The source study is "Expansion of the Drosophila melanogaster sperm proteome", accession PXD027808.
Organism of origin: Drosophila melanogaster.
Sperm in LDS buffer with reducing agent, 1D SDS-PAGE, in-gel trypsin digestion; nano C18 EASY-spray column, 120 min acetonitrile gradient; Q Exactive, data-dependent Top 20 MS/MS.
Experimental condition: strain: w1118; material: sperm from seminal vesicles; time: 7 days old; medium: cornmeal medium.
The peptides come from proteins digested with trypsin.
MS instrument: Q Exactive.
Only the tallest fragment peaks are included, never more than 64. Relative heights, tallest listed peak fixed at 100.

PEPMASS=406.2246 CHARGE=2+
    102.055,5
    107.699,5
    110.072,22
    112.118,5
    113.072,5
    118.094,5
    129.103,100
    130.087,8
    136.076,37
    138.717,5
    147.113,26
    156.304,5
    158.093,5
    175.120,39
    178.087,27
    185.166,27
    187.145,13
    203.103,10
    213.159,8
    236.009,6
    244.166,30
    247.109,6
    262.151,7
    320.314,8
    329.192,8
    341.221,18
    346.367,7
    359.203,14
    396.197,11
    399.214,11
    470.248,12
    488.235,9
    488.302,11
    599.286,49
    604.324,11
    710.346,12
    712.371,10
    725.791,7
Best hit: VLEASHR, 95%
Theoretical neutral mass: 810.4348 Da; Precursor error: -0.2 ppm; Share of listed intensity explained: 31%; Bonds covered: 5 of 6; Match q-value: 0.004; Neutral mass: 810.435 Da; Order not fixed by the main ion series: S5-H6
Annotation: 599.286 [y5]; 175.120 [y1]; 185.166 [a2]; 110.072 [immonium H]; 470.248 [y4]; 399.214 [y3]; 712.371 [y6]; 213.159 [b2]; 102.055 [immonium E]; 158.093 [y1-NH3]